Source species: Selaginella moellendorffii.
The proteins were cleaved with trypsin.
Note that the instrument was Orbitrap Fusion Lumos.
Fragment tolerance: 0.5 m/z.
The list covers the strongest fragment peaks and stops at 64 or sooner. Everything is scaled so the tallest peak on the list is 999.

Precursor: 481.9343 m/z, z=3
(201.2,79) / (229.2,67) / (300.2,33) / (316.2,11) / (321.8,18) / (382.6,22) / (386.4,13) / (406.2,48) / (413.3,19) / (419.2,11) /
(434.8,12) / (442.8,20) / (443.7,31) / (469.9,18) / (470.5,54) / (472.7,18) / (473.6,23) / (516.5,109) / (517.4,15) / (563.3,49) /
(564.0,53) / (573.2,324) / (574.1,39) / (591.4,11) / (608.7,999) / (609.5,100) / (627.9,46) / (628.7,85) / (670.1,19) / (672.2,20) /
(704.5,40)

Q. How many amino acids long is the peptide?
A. Length: 12 residues.

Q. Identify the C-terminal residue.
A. Arginine, R.

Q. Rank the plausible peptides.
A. DLALM(ox)LEELKPR (confident, 99%)

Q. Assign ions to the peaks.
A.
m/z 608.7: y10²⁺
m/z 573.2: y9²⁺
m/z 516.5: y8²⁺
m/z 201.2: a2
m/z 229.2: b2
m/z 564.0: y9-H2O²⁺
m/z 406.2: y10³⁺
m/z 300.2: b3
m/z 442.8: y7²⁺